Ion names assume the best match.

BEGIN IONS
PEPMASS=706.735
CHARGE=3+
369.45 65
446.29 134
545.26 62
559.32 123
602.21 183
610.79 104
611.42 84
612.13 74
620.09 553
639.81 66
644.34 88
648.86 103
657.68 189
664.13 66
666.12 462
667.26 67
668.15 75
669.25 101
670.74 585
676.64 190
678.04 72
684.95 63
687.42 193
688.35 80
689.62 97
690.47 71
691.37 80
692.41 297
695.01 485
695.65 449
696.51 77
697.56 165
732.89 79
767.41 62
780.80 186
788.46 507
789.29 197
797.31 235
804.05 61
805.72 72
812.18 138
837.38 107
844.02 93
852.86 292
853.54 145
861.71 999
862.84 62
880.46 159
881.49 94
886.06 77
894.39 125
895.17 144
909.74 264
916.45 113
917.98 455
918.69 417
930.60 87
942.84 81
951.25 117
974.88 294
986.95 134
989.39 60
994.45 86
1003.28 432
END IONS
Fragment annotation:
y4 446.29
y5 559.32
b11++ 602.21
y11++ 620.09
b12++ 666.12
y18+++ or y6-H2O 669.25
y12++ 676.64
y6 687.42
y6 isotope 688.35
y13++ 732.89
b7 767.41
b14++ 780.80
y7 788.46
y7 isotope 789.29
y14++ 797.31
y15++ 861.71
b8 880.46
b8 isotope 881.49
b16++ 894.39
y8 916.45
y16++ 917.98
b17++ 951.25
y17++ 974.88
b18++ 986.95
y18++ 1003.28
Putative IDs:
1. IGLLEQLLHANQTQIDIAK (99%)
Calculated mass: 2117.1845 Da | Explained intensity: 52% | Bonds covered: 16 of 18

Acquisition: Species in the dataset: Bathymodiolus thermophilus and Bathymodiolus azoricus. Sample details: material: gill tissue. Protease used: trypsin. Fragment tolerance: 0.5 m/z.